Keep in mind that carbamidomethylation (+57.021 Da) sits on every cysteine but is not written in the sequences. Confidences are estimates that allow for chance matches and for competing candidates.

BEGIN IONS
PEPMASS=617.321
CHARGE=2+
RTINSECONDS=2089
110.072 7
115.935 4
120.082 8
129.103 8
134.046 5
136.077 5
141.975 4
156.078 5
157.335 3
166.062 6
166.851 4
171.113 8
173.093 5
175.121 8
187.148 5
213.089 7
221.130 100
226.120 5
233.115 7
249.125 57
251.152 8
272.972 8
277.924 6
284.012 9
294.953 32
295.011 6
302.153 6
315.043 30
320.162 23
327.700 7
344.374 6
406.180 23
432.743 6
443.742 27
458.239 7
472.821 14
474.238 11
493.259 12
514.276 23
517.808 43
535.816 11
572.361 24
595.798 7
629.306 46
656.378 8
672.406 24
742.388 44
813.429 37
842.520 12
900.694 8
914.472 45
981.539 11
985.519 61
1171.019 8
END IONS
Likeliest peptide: TFATALDTTRH
Chance of being right: 99%
Elemental formula: C53H84N16O18 | Calculated mass: 1232.6149 Da | Share of listed intensity explained: 54% | Neutral mass: 1232.627 Da
Peak labels: a2 221.130; y9 985.519; b2 249.125; y5 629.306; y8 914.472; y6 742.388; y7 813.429; b3 320.162; y4 514.276; y9++ 493.259; b5-H2O 474.238; Imm-F 120.082; Imm-H 110.072; b3-H2O 302.153; internal AT 173.093; y1 156.078

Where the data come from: Sample from Homo sapiens. Fragmentation used: HCD.